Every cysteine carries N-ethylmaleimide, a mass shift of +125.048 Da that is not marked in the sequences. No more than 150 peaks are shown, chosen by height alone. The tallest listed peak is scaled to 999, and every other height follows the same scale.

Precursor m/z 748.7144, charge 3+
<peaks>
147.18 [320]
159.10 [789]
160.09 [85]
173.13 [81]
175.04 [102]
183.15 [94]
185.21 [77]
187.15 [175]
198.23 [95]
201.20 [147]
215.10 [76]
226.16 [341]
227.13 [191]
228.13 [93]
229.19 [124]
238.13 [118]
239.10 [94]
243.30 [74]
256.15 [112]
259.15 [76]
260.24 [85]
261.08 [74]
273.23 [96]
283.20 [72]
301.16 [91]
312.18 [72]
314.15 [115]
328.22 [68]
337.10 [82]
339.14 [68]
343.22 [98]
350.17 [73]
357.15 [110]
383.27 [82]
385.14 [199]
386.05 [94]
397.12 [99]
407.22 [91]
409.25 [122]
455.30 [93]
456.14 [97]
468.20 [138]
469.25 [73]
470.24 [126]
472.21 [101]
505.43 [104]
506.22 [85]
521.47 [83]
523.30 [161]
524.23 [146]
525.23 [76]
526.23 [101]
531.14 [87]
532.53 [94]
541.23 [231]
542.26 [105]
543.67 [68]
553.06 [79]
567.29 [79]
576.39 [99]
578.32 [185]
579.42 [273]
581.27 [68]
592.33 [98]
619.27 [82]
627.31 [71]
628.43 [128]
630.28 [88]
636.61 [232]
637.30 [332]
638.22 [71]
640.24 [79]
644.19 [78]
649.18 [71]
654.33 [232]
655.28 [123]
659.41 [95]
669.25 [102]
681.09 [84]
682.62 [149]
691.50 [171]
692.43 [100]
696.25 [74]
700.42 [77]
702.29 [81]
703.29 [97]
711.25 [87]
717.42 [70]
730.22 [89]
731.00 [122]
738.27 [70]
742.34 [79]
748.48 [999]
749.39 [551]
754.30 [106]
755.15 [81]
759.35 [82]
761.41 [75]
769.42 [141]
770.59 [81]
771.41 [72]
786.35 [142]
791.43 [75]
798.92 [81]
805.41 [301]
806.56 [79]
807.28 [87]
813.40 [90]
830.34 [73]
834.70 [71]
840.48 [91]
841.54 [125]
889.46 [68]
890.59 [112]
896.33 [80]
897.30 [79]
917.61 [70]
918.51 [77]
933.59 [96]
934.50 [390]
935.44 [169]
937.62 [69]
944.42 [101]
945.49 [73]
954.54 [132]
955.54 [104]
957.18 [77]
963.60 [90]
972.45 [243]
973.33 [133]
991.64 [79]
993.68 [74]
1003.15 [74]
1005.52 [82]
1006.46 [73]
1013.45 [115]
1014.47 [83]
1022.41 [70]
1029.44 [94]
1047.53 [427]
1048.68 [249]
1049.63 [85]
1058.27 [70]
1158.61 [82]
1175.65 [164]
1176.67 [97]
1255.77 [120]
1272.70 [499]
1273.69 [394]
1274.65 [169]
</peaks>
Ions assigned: 159.10 immonium W, 1272.70 y11, 1047.53 y9, 1273.69 y11 13C, 934.50 y8, 637.30 y11(2+), 147.18 y1, 805.41 y7, 579.42 y10-18(2+), 1048.68 y9 13C, 972.45 b8, 654.33 b6-18, 541.23 b5-18, 385.14 b3, 578.32 y5, 691.50 y6, 935.44 y8 13C, 1175.65 y10, 786.35 b7, 973.33 b8 13C, 238.13 b2-18, 256.15 b2, 357.15 a3, 472.21 b4, 692.43 y6 13C, 1176.67 y10 13C, 407.22 y3, 260.24 y2, 806.56 y7 13C
Match: [Acetyl]-VNESSLNWPQLENIGNFIK
ID confidence: 0.65

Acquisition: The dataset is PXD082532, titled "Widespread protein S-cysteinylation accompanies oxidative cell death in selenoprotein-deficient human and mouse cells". Organisms in this study: Homo sapiens and Mus musculus. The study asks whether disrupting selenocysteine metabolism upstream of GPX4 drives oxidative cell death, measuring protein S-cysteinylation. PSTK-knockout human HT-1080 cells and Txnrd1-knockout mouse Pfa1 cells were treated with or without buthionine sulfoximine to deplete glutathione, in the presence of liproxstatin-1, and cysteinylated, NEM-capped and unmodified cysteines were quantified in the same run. In situ TCA precipitation, lysis with NEM thiol blocking, acetone re-precipitation, in-gel trypsin digestion; C18 nanoLC 130-min gradient, Orbitrap Fusion Lumos with FAIMS (-40/-55/-70 V), DDA with HCD and ion-trap MS2. Sample details: extract: in-gel tryptic digest. Proteins were cut into peptides with trypsin. Data were collected with HCD fragmentation on Orbitrap Fusion Lumos. MS2 resolution: low (0.5 m/z tolerance).